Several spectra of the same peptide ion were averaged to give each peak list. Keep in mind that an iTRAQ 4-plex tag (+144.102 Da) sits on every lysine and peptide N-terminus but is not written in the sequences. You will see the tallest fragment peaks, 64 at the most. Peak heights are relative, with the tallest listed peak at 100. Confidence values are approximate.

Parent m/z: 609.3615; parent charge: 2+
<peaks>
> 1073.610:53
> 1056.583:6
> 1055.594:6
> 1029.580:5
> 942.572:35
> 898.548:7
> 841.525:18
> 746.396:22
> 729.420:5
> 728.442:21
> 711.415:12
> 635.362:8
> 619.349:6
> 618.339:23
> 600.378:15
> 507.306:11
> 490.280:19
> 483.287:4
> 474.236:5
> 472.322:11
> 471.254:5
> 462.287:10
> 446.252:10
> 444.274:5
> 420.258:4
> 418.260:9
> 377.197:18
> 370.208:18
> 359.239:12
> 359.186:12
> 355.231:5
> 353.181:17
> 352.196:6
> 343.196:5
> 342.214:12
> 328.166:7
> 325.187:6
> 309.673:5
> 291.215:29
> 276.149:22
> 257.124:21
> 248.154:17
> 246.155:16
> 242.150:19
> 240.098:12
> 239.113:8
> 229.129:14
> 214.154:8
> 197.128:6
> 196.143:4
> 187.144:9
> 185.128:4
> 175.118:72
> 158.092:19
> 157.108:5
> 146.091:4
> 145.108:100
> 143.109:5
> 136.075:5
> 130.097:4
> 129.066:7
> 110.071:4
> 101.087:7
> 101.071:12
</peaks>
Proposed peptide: MTLQQILAR (99%)
PTMs: only the fixed ones
Monoisotopic mass: 1216.7084 Da
Matched intensity: 69%
Protein match: Zeaxanthin epoxidase, chloroplastic (ZEP, Q9FGC7)
Position in protein: 193-201
Organism: Arabidopsis thaliana
Peak identities:
Imm-Q	101.071
whole tag	145.108
y1-H2O	157.108
y1-NH3	158.092
y1	175.118
internal-LA	185.128
internal-LQ-CO	214.154
y2-NH3	229.129
internal-LQ	242.150
y2	246.155
a1	248.154
internal-QQ	257.124
b1	276.149
internal-TLQ-H2O	325.187
y3-NH3	342.214
internal-TLQ	343.196
internal-QIL	355.231
b2-H2O	359.186
y3	359.239
internal-LQQ	370.208
b2	377.197
a3	462.287
internal-TLQQ	471.254
y4	472.322
internal-LQQI	483.287
b3	490.280
y5	600.378
b4	618.339
b4 13C	619.349
y6-NH3	711.415
y6	728.442
b5	746.396
y7	841.525
y8	942.572

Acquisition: The sample derives from Arabidopsis thaliana. Dissociation method: HCD.